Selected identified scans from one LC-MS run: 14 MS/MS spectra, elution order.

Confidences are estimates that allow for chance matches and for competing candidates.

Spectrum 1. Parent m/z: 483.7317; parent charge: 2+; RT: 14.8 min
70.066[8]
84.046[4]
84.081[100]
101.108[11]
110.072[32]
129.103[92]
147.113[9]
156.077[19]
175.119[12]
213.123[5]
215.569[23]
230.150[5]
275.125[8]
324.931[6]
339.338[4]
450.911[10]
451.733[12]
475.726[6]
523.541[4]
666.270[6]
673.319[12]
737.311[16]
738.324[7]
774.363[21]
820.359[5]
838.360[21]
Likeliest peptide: KTAEM(ox)NEK - 99%
What each peak is: 84.081 = immonium K-17; 129.103 = y1-18; 838.360 = y7; 774.363 = y7-64; 737.311 = y6; 673.319 = y6-64; 451.733 = p-64(2+); 101.108 = a1; 147.113 = y1; 666.270 = y5; 820.359 = b7; 213.123 = b2-17; 230.150 = b2; 84.046 = immonium E-18

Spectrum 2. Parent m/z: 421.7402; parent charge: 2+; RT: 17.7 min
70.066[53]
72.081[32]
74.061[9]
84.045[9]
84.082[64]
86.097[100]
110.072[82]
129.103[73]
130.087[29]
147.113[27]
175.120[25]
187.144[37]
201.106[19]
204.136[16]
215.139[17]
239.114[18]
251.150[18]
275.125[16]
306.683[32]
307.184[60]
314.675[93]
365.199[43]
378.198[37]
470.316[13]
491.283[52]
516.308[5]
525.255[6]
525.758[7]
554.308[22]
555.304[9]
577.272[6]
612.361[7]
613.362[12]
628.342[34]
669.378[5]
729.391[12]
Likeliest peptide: LTHLSSGK - 99%
What each peak is: 86.097 = immonium L/I; 314.675 = y6(2+); 110.072 = immonium H; 129.103 = y1-18; 84.082 = immonium K-17; 491.283 = y5; 365.199 = y7(2+); 378.198 = y4; 187.144 = a2; 628.342 = y6; 130.087 = y1-17; 147.113 = y1; 239.114 = TH internal; 251.150 = HL internal; 215.139 = b2; 204.136 = y2; 729.391 = y7; 74.061 = immonium T

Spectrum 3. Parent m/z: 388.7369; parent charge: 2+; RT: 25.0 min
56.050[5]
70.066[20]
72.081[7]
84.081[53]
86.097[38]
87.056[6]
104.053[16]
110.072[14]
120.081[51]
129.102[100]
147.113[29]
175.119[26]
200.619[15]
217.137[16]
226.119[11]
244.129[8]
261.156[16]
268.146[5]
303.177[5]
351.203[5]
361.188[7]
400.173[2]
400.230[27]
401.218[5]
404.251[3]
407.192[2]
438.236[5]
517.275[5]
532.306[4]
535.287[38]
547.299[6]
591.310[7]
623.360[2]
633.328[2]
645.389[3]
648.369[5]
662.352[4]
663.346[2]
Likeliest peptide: KLPSGFK - 99%
What each peak is: 129.102 = y1-18; 84.081 = immonium K-17; 120.081 = immonium F; 86.097 = immonium L/I; 535.287 = y5; 147.113 = y1; 70.066 = immonium P; 268.146 = y5(2+); 648.369 = y6; 438.236 = y4; 351.203 = y3; 517.275 = y5-18

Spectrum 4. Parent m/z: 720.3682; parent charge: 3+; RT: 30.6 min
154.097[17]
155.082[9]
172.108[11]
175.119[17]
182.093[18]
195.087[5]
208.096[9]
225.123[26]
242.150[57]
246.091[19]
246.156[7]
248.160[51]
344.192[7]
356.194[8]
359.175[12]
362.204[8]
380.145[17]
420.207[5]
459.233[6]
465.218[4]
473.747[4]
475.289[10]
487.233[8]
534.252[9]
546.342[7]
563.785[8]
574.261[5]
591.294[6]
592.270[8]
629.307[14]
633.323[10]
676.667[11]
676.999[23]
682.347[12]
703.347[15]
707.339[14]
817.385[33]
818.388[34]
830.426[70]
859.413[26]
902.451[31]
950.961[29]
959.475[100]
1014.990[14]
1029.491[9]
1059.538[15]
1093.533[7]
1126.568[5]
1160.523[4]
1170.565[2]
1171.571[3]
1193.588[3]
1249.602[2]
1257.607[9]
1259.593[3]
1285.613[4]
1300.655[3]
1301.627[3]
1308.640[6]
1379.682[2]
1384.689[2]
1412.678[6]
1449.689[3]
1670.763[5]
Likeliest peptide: LQNGSPLAERPHPEVNGDTK - 99%
What each peak is: 959.475 = y18(2+); 830.426 = y15(2+); 242.150 = b2; 248.160 = y2; 902.451 = y17(2+); 950.961 = y18-17(2+); 859.413 = y8; 225.123 = b2-17; 1014.990 = y19-17(2+); 633.323 = y6; 534.252 = y5; 356.194 = b3; 1093.533 = y10; 420.207 = y4; 1449.689 = y13; 1300.655 = b12

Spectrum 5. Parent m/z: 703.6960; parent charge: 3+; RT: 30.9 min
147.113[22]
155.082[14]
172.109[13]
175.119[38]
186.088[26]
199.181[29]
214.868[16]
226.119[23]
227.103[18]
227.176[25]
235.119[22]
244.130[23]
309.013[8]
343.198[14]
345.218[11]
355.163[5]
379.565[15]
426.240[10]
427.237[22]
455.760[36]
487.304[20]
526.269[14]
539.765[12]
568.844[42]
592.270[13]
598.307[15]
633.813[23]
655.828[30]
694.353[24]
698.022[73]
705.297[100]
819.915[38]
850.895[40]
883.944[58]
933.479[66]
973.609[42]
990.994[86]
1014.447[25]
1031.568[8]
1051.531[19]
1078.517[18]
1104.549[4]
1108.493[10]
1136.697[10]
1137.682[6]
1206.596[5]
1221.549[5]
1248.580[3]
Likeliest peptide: KDVQEFRKPEASSFSTPR - 90%
What each peak is: 990.994 = y17(2+); 698.022 = p-17(3+); 933.479 = y16(2+); 883.944 = y15(2+); 175.119 = y1; 819.915 = y14(2+); 694.353 = y6; 226.119 = b2-18; 244.130 = b2; 1078.517 = y10; 227.103 = b2-17; 343.198 = b3; 539.765 = y10(2+); 1031.568 = b8

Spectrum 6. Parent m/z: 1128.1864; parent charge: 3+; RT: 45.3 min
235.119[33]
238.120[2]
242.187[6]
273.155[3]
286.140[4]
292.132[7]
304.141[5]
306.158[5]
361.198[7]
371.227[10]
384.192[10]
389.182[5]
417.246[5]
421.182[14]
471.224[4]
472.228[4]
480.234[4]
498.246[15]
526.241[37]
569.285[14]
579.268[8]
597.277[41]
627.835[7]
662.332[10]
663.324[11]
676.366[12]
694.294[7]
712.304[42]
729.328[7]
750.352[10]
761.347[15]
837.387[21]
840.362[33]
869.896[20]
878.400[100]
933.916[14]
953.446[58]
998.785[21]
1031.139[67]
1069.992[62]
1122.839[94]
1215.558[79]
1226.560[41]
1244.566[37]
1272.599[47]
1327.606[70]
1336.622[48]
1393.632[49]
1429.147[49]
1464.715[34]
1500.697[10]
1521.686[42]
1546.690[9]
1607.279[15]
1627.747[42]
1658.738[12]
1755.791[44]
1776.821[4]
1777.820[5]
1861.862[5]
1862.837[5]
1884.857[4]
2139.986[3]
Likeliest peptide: FGSPHADQLGFSPSAQPHGHTFNQSSSSQWR - 99%
What each peak is: 878.400 = y15(2+); 1215.558 = y22(2+); 1327.606 = y11; 1031.139 = y28(3+); 1069.992 = y19(2+); 953.446 = b9; 1393.632 = y25(2+); 1429.147 = y26(2+); 1755.791 = y15; 1521.686 = y13; 712.304 = b7; 1627.747 = b16; 1226.560 = y10; 597.277 = b6; 526.241 = b5; 1244.566 = b12; 235.119 = PH internal; 840.362 = b8; 837.387 = y7; 869.896 = y15-17(2+); 761.347 = y13(2+); 498.246 = a5; 933.916 = y16-17(2+); 421.182 = PHAD internal; 569.285 = a6; 1658.738 = y14; 663.324 = y5; 750.352 = y6; 579.268 = b11(2+); 694.294 = b7-18; 361.198 = y2; 292.132 = b3; 389.182 = b4; 306.158 = PHA internal; 1861.862 = b18; 472.228 = y3-17

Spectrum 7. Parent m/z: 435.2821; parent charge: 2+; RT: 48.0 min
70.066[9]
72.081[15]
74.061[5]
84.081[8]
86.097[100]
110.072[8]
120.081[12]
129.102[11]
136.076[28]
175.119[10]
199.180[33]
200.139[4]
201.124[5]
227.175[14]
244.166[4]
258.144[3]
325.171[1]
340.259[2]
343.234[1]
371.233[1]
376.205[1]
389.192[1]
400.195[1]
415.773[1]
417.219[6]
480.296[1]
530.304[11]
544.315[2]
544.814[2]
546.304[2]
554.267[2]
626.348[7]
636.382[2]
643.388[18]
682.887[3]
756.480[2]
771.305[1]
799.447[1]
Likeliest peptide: LLLLQNR - 99%
What each peak is: 86.097 = immonium L/I; 199.180 = a2; 643.388 = y5; 227.175 = b2; 530.304 = y4; 175.119 = y1; 417.219 = y3; 340.259 = b3; 400.195 = y3-17

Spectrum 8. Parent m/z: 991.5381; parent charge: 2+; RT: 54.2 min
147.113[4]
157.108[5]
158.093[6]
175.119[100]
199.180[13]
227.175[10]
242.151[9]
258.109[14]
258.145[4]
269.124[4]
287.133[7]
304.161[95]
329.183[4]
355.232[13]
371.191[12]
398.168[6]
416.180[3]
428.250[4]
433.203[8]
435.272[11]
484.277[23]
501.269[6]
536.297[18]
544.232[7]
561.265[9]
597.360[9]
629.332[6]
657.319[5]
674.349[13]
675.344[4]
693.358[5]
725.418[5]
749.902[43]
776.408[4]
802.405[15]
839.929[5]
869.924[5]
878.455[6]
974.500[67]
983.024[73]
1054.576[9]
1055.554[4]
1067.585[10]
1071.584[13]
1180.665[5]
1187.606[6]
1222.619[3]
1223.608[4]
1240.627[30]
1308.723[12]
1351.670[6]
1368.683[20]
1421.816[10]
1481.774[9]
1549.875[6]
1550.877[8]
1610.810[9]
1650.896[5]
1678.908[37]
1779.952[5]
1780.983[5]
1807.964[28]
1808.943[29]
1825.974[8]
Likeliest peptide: LLQELQGERLQLQEER - 99%
What each peak is: 175.119 = y1; 304.161 = y2; 983.024 = p-17(2+); 749.902 = y12(2+); 1678.908 = b14; 1240.627 = y10-17; 1807.964 = b15; 484.277 = b4; 1368.683 = y11-17; 536.297 = y8(2+); 802.405 = y6; 258.109 = QE internal; 674.349 = y5; 199.180 = a2; 355.232 = b3; 1071.584 = y8; 371.191 = LQE internal; 1308.723 = b11; 1421.816 = b12; 1067.585 = b9; 227.175 = b2; 561.265 = y4; 1610.810 = y13-17; 1481.774 = y12-17; 242.151 = LQ internal; 597.360 = b5; 1054.576 = y8-17; 1550.877 = b13+i; 433.203 = y3; 544.232 = y4-17; 287.133 = y2-17; 158.093 = y1-17; 1549.875 = b13; 878.455 = y14(2+); 629.332 = y10(2+); 693.358 = y11(2+); 157.108 = y1-18; 657.319 = y5-17; 1779.952 = a15; 1180.665 = b10; 725.418 = b6; 416.180 = y3-17

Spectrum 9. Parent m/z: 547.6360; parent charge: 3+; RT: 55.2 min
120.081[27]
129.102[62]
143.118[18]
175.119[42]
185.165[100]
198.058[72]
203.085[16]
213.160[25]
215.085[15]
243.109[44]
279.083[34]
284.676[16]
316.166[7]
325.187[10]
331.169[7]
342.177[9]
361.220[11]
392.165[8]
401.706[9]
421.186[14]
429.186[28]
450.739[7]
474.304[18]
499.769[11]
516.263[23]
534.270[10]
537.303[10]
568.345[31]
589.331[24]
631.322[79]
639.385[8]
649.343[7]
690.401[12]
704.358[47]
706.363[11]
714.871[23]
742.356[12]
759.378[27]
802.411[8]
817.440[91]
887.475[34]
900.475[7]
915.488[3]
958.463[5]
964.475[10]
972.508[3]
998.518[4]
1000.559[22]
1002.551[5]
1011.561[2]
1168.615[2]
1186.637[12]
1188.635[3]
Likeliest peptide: LVNQWIKQPLMDR - 99%
What each peak is: 185.165 = a2; 631.322 = y5; 175.119 = y1; 887.475 = y7; 429.186 = NQW internal; 759.378 = y6; 213.160 = b2; 714.871 = y11(2+); 516.263 = y4-18; 1000.559 = y8; 421.186 = y3; 1186.637 = y9; 742.356 = y6-17; 706.363 = y11-17(2+); 534.270 = y4; 342.177 = VNQ internal; 649.343 = y10-17(2+); 316.166 = y5(2+)
Probably mixed in: MM(ox)LDDIVSR, 2+, precursor 548.26. Ions: 279.083 = b2; 361.220 = y3; 392.165 = b3; 474.304 = y4; 589.331 = y5; 704.358 = y6; 817.440 = y7; 964.475 = y8

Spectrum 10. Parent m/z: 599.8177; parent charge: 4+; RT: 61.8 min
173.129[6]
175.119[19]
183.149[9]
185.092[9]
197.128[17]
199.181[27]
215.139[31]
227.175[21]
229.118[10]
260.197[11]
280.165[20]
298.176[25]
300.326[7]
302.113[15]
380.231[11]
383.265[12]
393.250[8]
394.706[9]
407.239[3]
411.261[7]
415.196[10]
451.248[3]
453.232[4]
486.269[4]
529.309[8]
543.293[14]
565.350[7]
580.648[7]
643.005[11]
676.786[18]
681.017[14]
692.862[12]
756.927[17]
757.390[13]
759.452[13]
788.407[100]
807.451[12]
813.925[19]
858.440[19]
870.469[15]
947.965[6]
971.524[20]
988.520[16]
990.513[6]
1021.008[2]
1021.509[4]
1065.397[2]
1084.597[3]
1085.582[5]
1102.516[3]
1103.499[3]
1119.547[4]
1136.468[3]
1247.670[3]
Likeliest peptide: ELIDWLIEHKEASDRETAIK - 90%
What each peak is: 215.139 = a2; 813.925 = y14(2+); 870.469 = y15(2+); 681.017 = y17(3+); 757.390 = y13(2+); 692.862 = y12(2+); 260.197 = y2; 415.196 = IDW internal; 580.648 = y15(3+); 990.513 = y9; 453.232 = b4-18; 1021.509 = y17(2+)+i; 1247.670 = y11; 1021.008 = y17(2+)

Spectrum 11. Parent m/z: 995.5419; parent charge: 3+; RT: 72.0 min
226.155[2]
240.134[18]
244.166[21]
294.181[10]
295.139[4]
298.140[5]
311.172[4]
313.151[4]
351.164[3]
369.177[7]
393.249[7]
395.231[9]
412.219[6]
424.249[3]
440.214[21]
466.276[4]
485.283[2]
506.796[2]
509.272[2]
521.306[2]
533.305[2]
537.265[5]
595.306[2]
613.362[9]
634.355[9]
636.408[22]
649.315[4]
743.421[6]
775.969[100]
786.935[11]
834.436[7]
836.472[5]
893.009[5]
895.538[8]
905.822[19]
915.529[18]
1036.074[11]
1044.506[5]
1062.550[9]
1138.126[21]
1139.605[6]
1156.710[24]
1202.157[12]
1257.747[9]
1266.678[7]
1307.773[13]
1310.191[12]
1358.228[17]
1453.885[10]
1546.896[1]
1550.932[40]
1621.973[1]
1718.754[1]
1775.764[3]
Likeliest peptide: VGLPSQQGFSAQLVSPYPPALPQRPPPR - 90%
What each peak is: 1138.126 = y21(2+); 905.822 = y25(3+); 1358.228 = y25(2+); 1202.157 = y22(2+); 786.935 = y14(2+); 1036.074 = y19(2+); 613.362 = y11(2+); 743.421 = y13(2+); 836.472 = y15(2+); 893.009 = y16(2+); 466.276 = y4; 424.249 = y7(2+)

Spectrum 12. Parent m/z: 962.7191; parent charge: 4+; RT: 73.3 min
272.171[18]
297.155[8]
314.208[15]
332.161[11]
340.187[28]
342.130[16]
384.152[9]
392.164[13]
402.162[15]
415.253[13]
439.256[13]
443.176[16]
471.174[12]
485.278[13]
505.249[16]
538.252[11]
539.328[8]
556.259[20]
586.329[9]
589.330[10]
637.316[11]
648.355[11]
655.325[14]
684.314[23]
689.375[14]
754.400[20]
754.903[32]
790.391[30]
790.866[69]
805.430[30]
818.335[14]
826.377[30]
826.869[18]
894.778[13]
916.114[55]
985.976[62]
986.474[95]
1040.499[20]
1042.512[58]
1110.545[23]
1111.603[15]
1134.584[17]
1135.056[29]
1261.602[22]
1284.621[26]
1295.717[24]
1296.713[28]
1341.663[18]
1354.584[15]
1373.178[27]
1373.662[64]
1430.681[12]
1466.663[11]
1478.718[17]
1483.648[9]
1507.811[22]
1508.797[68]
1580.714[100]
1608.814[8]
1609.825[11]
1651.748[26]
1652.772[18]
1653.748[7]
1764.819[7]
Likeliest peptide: EVGAKPEDEQFHVLPMYIIAPEDEFGSTEGQEKK - 90%
What each peak is: 1580.714 = y14; 986.474 = b17(2+)+i; 790.866 = y14(2+); 985.976 = b17(2+); 1042.512 = b18(2+); 790.391 = b14(2+); 826.377 = y15(2+); 1135.056 = y20(2+); 1651.748 = y15; 684.314 = b12(2+); 1110.545 = y10; 1134.584 = b20(2+); 505.249 = LPMY internal; 342.130 = PED internal; 689.375 = PMYIIA internal; 392.164 = PMY internal; 485.278 = b5; 471.174 = PEDE internal; 1466.663 = b13; 589.330 = y5; 1483.648 = y13; 1764.819 = y16

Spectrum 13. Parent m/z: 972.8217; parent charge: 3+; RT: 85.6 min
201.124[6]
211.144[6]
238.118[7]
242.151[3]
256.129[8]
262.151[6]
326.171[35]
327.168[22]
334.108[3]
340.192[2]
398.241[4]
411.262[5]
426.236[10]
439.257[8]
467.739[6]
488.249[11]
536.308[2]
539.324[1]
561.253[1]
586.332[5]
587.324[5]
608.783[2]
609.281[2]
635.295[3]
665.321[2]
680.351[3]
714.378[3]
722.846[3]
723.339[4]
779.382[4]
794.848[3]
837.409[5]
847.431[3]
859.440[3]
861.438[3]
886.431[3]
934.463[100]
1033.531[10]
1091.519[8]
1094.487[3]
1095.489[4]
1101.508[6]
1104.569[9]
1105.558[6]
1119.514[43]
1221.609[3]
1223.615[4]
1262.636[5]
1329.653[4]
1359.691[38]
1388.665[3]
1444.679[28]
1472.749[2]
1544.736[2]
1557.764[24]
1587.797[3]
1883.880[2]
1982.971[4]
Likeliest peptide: EEMFRESPIPIDIPSAAVPSYVPESR - 99%
What each peak is: 934.463 = y8; 1119.514 = b9; 1359.691 = y13; 326.171 = PID internal; 1444.679 = b12; 1557.764 = b13; 327.168 = PSAA internal; 488.249 = y4; 1033.531 = y9; 426.236 = PSAAV internal; 1104.569 = y10; 439.257 = IPID internal; 1091.519 = a9; 256.129 = PSA internal; 238.118 = PSA-18 internal; 1101.508 = b9-18; 467.739 = y8(2+); 211.144 = PI internal; 262.151 = y2; 837.409 = y7; 1262.636 = y12; 1982.971 = b18; 1329.653 = b11; 779.382 = b13(2+); 680.351 = y13(2+); 722.846 = b12(2+); 242.151 = AAV internal; 1587.797 = y15; 536.308 = PIPID internal; 665.321 = b11(2+); 609.281 = b10(2+)+i; 608.783 = b10(2+)

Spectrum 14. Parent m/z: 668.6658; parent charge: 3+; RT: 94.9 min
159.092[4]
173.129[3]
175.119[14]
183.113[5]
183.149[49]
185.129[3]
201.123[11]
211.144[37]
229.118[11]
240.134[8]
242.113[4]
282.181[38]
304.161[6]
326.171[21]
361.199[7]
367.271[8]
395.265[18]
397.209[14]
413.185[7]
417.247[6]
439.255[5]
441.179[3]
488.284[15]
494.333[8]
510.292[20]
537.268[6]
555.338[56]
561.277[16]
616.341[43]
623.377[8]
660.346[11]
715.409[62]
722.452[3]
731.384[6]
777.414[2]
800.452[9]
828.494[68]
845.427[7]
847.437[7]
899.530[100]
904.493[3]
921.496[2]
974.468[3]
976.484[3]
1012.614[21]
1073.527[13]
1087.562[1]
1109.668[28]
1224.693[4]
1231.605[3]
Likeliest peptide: ASTVEWVGSLENAVAEWR - 90%
What each peak is: 561.277 = y4; 175.119 = y1; 660.346 = y5; 845.427 = y7; 361.199 = y2; 731.384 = y6; 159.092 = immonium W; 242.113 = b3-18; 974.468 = y8; 1231.605 = y11; 1087.562 = y9
Probably mixed in: IDPLALVQAIER, 2+, precursor 669.39. Ions: 229.118 = b2; 304.161 = y2; 326.171 = b3; 417.247 = y3; 439.255 = b4; 488.284 = y4; 510.292 = b5; 616.341 = y5; 623.377 = b6; 715.409 = y6; 828.494 = y7; 899.530 = y8; 1012.614 = y9; 1109.668 = y10; 1224.693 = y11

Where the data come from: Material from Mus musculus was analysed. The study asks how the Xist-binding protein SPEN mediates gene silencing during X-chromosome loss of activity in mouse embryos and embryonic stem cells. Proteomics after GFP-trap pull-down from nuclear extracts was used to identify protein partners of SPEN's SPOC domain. Enzyme used for proteolysis: trypsin. The peptide ions were fragmented by HCD; the mass spectrometer was Q Exactive HF-X.